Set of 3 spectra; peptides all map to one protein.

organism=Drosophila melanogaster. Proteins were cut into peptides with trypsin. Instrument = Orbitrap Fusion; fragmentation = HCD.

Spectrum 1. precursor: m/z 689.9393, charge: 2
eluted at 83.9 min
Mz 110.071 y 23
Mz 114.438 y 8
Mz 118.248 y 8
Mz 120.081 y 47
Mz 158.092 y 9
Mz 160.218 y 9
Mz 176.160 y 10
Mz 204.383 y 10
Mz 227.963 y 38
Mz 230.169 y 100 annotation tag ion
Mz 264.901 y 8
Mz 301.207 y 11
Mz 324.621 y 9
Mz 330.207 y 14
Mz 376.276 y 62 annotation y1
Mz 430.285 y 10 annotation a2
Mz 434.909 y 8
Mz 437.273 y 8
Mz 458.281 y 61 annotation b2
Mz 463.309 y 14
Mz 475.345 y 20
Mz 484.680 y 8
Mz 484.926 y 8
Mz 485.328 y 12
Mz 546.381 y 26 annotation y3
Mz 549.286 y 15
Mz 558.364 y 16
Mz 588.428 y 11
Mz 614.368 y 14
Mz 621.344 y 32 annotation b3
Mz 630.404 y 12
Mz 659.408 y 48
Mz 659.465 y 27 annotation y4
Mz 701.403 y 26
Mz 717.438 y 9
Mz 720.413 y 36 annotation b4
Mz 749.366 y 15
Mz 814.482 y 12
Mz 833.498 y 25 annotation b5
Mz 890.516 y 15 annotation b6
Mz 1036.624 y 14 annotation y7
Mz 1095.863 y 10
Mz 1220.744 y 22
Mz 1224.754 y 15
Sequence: (tmt)-LDYVLGLK(tmt)
Confidence: almost certain

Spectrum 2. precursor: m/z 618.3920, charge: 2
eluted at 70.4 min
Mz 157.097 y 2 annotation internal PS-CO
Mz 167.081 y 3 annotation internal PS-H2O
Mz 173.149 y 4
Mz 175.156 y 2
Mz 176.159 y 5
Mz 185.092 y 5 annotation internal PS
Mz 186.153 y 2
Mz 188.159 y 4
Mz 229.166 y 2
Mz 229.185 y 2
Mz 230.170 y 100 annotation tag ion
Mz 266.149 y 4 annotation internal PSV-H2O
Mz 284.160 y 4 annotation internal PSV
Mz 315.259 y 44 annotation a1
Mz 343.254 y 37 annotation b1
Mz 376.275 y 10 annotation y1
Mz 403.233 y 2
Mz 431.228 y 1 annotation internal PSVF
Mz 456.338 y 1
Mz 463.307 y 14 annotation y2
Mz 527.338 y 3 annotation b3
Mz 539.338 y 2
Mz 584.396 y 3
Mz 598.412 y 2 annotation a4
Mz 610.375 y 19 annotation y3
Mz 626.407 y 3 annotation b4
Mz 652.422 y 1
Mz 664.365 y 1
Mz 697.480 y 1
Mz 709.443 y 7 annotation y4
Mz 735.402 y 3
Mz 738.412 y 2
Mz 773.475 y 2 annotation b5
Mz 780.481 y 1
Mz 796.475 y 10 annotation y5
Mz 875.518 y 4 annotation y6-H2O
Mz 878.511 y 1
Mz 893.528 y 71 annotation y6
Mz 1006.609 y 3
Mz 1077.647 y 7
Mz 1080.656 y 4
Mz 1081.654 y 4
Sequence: (tmt)-IPSVFSK(tmt)
Confidence: almost certain

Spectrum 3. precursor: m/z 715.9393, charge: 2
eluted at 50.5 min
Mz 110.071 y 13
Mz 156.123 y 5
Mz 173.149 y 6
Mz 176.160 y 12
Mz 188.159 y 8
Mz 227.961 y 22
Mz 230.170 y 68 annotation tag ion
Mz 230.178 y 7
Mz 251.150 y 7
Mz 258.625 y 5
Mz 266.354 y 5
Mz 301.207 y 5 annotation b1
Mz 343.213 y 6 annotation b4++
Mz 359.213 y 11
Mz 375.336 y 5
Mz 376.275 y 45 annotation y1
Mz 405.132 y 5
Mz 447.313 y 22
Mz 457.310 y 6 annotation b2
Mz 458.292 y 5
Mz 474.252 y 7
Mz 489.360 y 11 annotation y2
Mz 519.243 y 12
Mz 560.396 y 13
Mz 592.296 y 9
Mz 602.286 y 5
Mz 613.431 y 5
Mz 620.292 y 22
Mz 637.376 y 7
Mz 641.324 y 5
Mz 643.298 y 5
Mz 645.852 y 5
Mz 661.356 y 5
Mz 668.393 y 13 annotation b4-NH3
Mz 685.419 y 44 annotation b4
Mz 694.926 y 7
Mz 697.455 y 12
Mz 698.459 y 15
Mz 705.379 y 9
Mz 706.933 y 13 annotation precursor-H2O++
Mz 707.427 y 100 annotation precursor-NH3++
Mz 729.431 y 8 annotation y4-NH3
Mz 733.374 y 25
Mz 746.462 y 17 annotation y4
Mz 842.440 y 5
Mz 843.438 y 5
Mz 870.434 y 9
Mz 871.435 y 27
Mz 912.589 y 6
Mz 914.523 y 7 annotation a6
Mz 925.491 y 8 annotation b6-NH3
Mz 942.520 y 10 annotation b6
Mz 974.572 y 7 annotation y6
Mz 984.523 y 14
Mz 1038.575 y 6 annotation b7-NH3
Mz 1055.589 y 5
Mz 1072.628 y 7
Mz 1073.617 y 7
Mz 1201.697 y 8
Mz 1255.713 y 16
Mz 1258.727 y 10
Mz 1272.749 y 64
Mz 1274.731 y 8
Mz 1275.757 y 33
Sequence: (tmt)-ARLDQELK(tmt)
Confidence: highly likely

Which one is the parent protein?
Small ribosomal subunit protein uS4 (RpS9, P55935).

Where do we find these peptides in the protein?
IPSVFSK (6-12), ARLDQELK (24-31), LDYVLGLK (95-102).

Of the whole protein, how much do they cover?
Coverage 12% (23/195 residues).